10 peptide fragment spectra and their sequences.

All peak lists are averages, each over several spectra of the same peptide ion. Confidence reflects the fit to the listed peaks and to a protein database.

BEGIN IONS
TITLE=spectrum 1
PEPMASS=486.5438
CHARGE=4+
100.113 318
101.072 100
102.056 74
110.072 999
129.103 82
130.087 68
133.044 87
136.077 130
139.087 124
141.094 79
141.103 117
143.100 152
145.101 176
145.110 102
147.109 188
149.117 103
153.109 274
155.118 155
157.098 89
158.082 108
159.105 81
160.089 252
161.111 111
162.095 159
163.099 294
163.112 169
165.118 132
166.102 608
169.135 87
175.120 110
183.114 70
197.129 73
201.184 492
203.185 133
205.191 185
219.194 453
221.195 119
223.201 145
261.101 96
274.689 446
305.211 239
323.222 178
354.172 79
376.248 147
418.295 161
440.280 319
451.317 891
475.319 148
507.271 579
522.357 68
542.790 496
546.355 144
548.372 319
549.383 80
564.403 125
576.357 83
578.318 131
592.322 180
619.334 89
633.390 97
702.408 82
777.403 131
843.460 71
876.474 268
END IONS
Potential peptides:
1. (itraq8)-SADAAGVHAVIVPK(itraq8), 0.99
Modifications: an iTRAQ 8-plex tag on the N-terminus and an iTRAQ 8-plex tag on K14; Intensity explained: 36%; Taxon: Escherichia coli; Order not shown by the fragments: S1-G6, I11-V12
Fragment annotation:
mz,ion
110.07,H immonium
451.32,y1
507.27,b8^2+
542.79,b9^2+
274.69,y2^2+
548.37,y2
876.47,b7
305.21,cleaved tag
592.32,b10^2+
777.40,b6
549.38,y2 13C

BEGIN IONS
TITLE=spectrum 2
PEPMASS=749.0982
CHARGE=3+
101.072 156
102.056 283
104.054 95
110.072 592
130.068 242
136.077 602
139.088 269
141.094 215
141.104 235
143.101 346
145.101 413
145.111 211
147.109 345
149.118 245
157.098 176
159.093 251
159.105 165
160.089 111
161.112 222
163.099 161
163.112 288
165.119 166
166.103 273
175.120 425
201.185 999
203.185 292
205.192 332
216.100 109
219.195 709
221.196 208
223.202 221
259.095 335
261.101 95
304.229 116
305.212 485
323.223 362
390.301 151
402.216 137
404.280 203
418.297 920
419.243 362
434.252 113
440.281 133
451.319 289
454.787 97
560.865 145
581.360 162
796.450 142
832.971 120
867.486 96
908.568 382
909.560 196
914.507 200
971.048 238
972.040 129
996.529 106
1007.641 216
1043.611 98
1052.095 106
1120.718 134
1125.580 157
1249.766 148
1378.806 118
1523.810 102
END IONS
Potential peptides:
1. (itraq8)-IYTNAEELVGK(itraq8)PFR, 0.99
Modifications: an iTRAQ 8-plex tag on the N-terminus and an iTRAQ 8-plex tag on K11; Intensity explained: 36%; Taxon: Escherichia coli; Order not shown by the fragments: T3-N4, G10-K11, P12-F13
Fragment annotation:
mz,ion
418.30,b1
136.08,Y immonium
305.21,cleaved tag
175.12,y1
908.57,y5
419.24,y3
102.06,E immonium
1007.64,y6
914.51,y13^2+
909.56,y5 13C
581.36,b2
1125.58,b7
390.30,a1
1249.77,y8
560.87,y7^2+
796.45,b4
402.22,y3-17
1120.72,y7
832.97,y12^2+
1378.81,y9
996.53,b6
454.79,y5^2+
867.49,b5

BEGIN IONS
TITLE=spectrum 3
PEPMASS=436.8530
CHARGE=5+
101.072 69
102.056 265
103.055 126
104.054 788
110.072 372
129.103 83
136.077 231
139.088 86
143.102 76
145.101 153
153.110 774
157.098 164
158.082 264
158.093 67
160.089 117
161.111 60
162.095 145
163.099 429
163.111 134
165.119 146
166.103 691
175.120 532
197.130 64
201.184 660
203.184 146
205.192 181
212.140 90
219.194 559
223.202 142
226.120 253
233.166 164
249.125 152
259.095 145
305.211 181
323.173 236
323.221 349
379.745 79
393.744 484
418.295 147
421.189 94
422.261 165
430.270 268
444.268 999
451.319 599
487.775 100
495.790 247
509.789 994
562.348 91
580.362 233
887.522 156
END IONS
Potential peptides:
1. (itraq8)-RVPETMPPQLFEK(itraq8), 0.90
Modifications: an iTRAQ 8-plex tag on the N-terminus and an iTRAQ 8-plex tag on K13; Intensity explained: 37%; Taxon: Escherichia coli; Order not shown by the fragments: R1-E4, P7-F11
Fragment annotation:
mz,ion
444.27,b5^2+
509.79,b6^2+
104.05,M immonium
451.32,y1
393.74,b4^2+
102.06,E immonium
323.17,int(PPQ)
580.36,y2
305.21,cleaved tag
887.52,b5
562.35,y2-18
101.07,Q immonium

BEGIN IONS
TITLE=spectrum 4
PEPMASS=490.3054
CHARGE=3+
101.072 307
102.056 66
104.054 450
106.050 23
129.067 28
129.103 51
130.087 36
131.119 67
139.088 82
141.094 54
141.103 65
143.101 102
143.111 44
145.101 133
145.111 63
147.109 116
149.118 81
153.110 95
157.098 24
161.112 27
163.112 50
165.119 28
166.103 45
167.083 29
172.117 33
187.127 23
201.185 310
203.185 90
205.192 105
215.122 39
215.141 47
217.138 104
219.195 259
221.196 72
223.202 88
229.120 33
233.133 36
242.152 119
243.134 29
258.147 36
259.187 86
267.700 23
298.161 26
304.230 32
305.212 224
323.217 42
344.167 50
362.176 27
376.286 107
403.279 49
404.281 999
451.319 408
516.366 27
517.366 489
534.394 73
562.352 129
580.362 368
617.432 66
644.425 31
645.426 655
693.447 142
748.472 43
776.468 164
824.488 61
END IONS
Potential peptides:
1. (itraq8)-VLQMLEK(itraq8), 0.99
Modifications: an iTRAQ 8-plex tag on the N-terminus and an iTRAQ 8-plex tag on K7; Intensity explained: 62%; Taxon: Escherichia coli; Order not shown by the fragments: none
Fragment annotation:
mz,ion
404.28,b1
645.43,b3
517.37,b2
104.05,M immonium
451.32,y1
580.36,y2
101.07,Q immonium
305.21,cleaved tag
776.47,b4
693.45,y3
562.35,y2-18
242.15,int(LQ)
376.29,a1
102.06,E immonium
617.43,a3
824.49,y4
215.14,int(LE-28)
748.47,a4
243.13,int(LE)

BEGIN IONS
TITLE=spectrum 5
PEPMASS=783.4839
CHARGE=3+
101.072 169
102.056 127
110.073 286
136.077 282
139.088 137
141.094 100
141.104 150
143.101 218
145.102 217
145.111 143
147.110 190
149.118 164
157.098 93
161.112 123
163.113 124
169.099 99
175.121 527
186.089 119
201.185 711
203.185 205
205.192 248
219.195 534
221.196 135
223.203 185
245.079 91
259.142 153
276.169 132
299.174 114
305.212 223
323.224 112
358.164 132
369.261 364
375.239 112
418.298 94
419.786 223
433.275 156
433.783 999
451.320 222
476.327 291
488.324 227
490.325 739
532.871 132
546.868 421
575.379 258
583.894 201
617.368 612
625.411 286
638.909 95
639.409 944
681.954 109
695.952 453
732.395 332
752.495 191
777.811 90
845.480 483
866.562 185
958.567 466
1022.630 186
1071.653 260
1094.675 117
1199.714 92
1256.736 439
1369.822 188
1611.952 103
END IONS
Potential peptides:
1. (itraq8)-K(itraq8)ELLGQLLLDEIVTR, 0.99
Modifications: an iTRAQ 8-plex tag on the N-terminus and an iTRAQ 8-plex tag on K1; Intensity explained: 60%; Taxon: Escherichia coli; Order not shown by the fragments: none
Fragment annotation:
mz,ion
433.78,b2^2+
639.41,b6^2+
490.33,b3^2+
617.37,y5
175.12,y1
845.48,y7
958.57,y8
695.95,b7^2+
1256.74,y11
546.87,b4^2+
369.26,b1^2+
732.40,y6
1071.65,y9
575.38,b5^2+
488.32,y4
305.21,cleaved tag
752.50,b8^2+
1369.82,y12
866.56,b2
101.07,Q immonium
259.14,y2-17
276.17,y2
358.16,int(LDE)
102.06,E immonium
186.09,int(GQ)
299.17,int(LGQ)
375.24,y3
1611.95,y14
1199.71,y10
245.08,int(DE)
777.81,p-17^3+

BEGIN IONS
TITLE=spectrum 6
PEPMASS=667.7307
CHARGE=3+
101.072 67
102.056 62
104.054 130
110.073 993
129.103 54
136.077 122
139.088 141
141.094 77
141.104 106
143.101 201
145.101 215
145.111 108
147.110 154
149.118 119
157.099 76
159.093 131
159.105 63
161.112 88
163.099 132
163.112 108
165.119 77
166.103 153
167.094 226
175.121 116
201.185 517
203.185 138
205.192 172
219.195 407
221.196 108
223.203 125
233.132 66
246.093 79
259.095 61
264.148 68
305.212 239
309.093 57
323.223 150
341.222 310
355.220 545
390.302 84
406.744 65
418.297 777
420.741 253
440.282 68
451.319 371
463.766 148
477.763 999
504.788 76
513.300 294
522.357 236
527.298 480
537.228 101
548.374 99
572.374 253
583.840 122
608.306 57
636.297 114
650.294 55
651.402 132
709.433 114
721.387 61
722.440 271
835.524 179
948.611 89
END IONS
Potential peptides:
1. (itraq8)-LPGHMNVLLAEAK(itraq8), 0.99
Modifications: an iTRAQ 8-plex tag on the N-terminus and an iTRAQ 8-plex tag on K13; Intensity explained: 54%; Taxon: Escherichia coli; Order not shown by the fragments: P2-G3
Fragment annotation:
mz,ion
477.76,b6^2+
110.07,H immonium
418.30,b1
355.22,b4^2+
527.30,b7^2+
451.32,y1
722.44,y4
572.37,b3
420.74,b5^2+
305.21,cleaved tag
522.36,y2
835.52,y5
651.40,y3
104.05,M immonium
583.84,b8^2+
636.30,int(PGHMNV)
709.43,b4
537.23,int(PGHMN)
948.61,y6
390.30,a1
246.09,int(MN)
102.06,E immonium

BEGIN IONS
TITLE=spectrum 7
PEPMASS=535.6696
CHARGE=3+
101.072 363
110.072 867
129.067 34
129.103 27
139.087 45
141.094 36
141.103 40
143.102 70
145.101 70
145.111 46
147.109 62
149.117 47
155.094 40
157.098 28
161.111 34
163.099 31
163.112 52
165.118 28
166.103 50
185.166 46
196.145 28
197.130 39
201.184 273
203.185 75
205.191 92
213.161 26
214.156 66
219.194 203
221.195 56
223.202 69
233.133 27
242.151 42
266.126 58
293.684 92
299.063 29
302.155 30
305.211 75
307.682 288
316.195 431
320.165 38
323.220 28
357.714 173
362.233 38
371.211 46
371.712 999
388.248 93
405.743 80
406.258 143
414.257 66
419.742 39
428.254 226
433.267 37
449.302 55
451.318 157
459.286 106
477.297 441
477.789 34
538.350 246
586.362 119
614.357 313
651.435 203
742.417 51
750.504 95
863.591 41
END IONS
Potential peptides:
1. (itraq8)-TAHQLVLSK(itraq8), 0.99
Modifications: an iTRAQ 8-plex tag on the N-terminus and an iTRAQ 8-plex tag on K9; Intensity explained: 65%; Taxon: Escherichia coli; Order not shown by the fragments: none
Fragment annotation:
mz,ion
371.71,b4^2+
110.07,H immonium
477.30,b2
101.07,Q immonium
614.36,b3
307.68,b3^2+
538.35,y2
428.25,b5^2+
651.44,y3
451.32,y1
406.26,b1
586.36,a3
459.29,b2-18
750.50,y4
305.21,cleaved tag
214.16,int(QL-28)
266.13,int(HQ)
449.30,a2
742.42,b4
185.17,int(LV-28)
242.15,int(QL)
863.59,y5
419.74,b5-17^2+
477.79,b6^2+
213.16,int(LV)

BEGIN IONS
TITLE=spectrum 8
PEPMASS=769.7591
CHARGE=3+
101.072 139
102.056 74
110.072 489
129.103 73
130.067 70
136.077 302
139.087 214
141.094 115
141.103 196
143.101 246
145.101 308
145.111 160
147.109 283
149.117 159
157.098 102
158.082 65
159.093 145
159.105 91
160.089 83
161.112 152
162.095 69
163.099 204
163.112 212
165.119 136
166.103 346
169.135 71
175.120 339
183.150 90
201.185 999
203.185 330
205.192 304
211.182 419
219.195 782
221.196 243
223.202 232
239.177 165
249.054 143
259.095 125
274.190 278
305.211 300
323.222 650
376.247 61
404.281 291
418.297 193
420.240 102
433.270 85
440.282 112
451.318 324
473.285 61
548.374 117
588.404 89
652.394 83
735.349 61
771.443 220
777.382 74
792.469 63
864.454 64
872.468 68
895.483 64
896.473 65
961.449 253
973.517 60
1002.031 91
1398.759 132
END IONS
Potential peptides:
1. (itraq8)-VLAYYK(itraq8)PEGELC(cam)TR, 0.90
Modifications: an iTRAQ 8-plex tag on the N-terminus, an iTRAQ 8-plex tag on K6 and carbamidomethylation on C12; Intensity explained: 14%; Taxon: Escherichia coli; Order not shown by the fragments: L2-A3, Y4-K6, P7-E8, G9-T13
Fragment annotation:
mz,ion
175.12,y1
136.08,Y immonium
305.21,cleaved tag
404.28,b1
961.45,y8
588.40,b3
102.06,E immonium
735.35,y6

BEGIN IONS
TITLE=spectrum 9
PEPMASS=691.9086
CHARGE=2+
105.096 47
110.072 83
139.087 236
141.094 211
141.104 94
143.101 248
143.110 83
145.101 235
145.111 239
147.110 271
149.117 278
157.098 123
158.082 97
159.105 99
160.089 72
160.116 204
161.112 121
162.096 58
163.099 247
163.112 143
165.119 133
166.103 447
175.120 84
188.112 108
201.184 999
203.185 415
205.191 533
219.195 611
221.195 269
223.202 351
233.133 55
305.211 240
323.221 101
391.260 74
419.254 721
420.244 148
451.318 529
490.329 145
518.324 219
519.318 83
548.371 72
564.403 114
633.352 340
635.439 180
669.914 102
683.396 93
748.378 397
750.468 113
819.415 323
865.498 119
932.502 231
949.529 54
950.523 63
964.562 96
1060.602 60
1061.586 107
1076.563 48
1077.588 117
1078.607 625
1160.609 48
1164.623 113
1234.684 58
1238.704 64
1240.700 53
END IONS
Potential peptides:
1. (itraq8)-NVDDALK(itraq8), 0.99
Modifications: an iTRAQ 8-plex tag on the N-terminus and an iTRAQ 8-plex tag on K7; Intensity explained: 30%; Taxon: Escherichia coli; Order not shown by the fragments: none
Fragment annotation:
mz,ion
419.25,b1
451.32,y1
748.38,b4
633.35,b3
819.42,b5
305.21,cleaved tag
932.50,b6
518.32,b2
635.44,y3
490.33,a2
865.50,y5
564.40,y2
750.47,y4
964.56,y6
683.40,p-17^2+
391.26,a1

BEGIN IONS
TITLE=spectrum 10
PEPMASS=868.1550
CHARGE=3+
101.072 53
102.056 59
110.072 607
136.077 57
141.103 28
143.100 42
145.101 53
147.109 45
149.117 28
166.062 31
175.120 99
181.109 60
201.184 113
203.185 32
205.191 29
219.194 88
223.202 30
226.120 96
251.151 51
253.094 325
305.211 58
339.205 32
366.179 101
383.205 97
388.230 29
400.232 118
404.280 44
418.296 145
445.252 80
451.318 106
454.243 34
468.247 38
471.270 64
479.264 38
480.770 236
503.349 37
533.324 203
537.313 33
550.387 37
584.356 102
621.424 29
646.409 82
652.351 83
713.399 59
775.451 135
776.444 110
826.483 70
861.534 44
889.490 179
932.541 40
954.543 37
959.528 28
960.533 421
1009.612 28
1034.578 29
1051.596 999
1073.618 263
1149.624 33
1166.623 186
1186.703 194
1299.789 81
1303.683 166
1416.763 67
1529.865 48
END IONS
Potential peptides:
1. (itraq8)-LDLENAILIHDPQLELAPQR, 0.99
Modifications: an iTRAQ 8-plex tag on the N-terminus; Intensity explained: 80%; Taxon: Escherichia coli; Order not shown by the fragments: P18-Q19
Fragment annotation:
mz,ion
1051.60,y9
110.07,H immonium
960.53,b6
253.09,int(HD)
1073.62,b7
533.32,b2
1186.70,b8
1166.62,y10
889.49,b5
1303.68,y11
418.30,b1
775.45,b4
400.23,y3
776.44,b11^2+
584.36,y5
366.18,int(IHD)
175.12,y1
383.21,y3-17
226.12,int(PQ)
652.35,y11^2+
646.41,b3
1299.79,b9
826.48,y7
1416.76,y12
471.27,y4
102.06,E immonium
713.40,y6
305.21,cleaved tag
101.07,Q immonium
251.15,int(IH)
1529.87,y13
932.54,a6
468.25,int(PQLE)
479.26,int(LIHD)
954.54,y8
454.24,y4-17
339.21,int(PQL)
1034.58,y9-17

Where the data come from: organism=Escherichia coli. Fragmentation | HCD.